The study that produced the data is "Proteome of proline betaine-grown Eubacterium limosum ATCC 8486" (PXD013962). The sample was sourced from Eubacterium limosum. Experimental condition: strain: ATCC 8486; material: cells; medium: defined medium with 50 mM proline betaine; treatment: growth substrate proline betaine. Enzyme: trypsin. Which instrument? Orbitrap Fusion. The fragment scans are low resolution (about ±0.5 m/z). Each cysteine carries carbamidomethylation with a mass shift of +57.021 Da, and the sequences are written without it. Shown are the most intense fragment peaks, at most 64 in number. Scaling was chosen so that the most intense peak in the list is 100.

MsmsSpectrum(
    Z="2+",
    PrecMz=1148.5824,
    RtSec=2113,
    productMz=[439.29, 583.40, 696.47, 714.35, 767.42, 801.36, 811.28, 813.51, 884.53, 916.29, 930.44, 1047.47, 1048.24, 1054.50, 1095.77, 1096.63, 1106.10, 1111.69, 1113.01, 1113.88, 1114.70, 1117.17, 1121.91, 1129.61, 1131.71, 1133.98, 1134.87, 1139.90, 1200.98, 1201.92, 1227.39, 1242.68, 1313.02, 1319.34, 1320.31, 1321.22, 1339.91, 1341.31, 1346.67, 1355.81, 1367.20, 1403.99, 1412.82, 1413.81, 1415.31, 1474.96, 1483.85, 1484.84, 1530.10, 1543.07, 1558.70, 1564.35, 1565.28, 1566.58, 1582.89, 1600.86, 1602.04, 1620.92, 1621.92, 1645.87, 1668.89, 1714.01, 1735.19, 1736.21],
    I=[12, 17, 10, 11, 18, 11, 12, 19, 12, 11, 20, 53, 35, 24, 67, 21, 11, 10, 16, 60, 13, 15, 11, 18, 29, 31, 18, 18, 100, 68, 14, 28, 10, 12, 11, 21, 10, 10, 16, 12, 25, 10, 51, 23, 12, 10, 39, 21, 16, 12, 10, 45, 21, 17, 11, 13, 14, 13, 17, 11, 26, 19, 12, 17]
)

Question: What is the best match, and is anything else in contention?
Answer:
1) SDFVLNHAGILQAYALGSYEK | high

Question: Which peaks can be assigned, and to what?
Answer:
y3 +YEK 439.29
y5 +GS 583.40
y6 +L 696.47
y7 +A 767.42
y8 +Y 930.44
y10 +QA 1129.61
y11 +L 1242.68
y12 +I 1355.81
y13 +G 1412.82
y14 +A 1483.85
y15 +H 1620.92
y15^2 811.28
y16 +N 1735.19
y19^2 +FVL 1047.47
b7 813.51
b8 +A 884.53
b10 +GI 1054.50
b15 1600.86
b16 +L 1714.01
y10-18 1111.69
b15-18 1582.89
parent-18^2 1139.90
y13 13C 1413.81
y14 13C 1484.84
b15 13C 1602.04

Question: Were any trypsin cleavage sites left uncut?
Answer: None were missed.

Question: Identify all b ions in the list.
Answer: b7, b8, b10, b15 and b16.